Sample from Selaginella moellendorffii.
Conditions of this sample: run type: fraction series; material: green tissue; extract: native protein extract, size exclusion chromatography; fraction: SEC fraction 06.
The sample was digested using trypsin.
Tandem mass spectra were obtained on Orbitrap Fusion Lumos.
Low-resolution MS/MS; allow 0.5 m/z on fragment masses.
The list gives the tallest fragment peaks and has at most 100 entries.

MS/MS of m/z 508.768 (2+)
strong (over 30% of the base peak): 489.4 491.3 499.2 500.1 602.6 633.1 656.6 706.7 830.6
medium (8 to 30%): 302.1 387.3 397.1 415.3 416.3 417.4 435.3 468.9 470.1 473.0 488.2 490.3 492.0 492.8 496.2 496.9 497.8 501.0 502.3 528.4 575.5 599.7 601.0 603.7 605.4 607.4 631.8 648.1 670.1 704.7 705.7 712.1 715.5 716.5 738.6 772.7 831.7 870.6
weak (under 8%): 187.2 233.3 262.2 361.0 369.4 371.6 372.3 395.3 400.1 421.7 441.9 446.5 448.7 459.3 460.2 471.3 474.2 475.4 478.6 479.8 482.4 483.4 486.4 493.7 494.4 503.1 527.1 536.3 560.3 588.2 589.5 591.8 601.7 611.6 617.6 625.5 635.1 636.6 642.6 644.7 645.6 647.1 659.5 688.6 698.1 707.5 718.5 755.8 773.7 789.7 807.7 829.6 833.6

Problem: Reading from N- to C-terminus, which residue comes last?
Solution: K (lysine).

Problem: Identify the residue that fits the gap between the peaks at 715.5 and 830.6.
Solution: A residue mass of 115.0, that of aspartate (D), matches the observed gap of 115.1.

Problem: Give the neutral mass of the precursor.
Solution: Subtract 1.00728 from the m/z and multiply the result by 2: 1015.521 Da.

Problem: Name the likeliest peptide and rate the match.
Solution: DADLLNLDK, high, 99%

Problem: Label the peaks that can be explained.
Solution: 262.2: y2+; 489.4: y4+; 602.6: y5+; 715.5: y6+; 830.6: y7+; 187.2: b2+; 302.1: b3+; 415.3: b4+; 528.4: b5+; 870.6: b8+; 387.3: a4+; 500.1: prec-H2O++; 416.3: b4+ isotope; 603.7: y5+ isotope; 831.7: y7+ isotope

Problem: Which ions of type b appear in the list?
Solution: b2, b3, b4, b5 and b8.

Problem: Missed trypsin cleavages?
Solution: None.

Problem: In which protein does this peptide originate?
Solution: ENTH domain-containing protein (SELMODRAFT_437722, D8QP51), residues 389 to 397 (not unique: other genes encoding it, 1).

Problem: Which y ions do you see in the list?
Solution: y2, y4, y5, y6 and y7.